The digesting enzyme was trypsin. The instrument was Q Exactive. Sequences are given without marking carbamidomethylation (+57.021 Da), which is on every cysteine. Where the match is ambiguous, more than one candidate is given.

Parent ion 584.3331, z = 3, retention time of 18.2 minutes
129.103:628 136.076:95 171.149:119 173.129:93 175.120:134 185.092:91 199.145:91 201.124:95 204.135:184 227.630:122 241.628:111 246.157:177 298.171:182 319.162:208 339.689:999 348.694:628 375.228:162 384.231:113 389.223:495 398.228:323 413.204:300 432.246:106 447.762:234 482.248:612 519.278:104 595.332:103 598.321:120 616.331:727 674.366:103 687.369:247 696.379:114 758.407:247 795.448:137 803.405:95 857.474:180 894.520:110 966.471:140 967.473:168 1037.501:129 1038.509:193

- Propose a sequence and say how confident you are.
  RTSHITVVVAAPSLDGK - firm, 99%

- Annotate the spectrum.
  y1-H2O	129.103
internal-VV-CO	171.149
internal-TV-CO	173.129
internal-PS	185.092
internal-VV	199.145
internal-TV	201.124
y2	204.135
b4 2+	241.628
b5 2+	298.171
y3	319.162
b6-H2O 2+	339.689
b6 2+	348.694
b7-H2O 2+	389.223
b7 2+	398.228
internal-PSLD	413.204
y4	432.246
b8 2+	447.762
b4	482.248
y5	519.278
b5	595.332
y6-H2O	598.321
y6	616.331
y7	687.369
b6	696.379
y8	758.407
b7	795.448
y9	857.474
b8	894.520
Probable co-eluting peptide: KAYELWEAR (2+, m/z 583.31): y1 175.120, y2 246.157, y5 674.366, y6 803.405, y7 966.471, y8 1037.501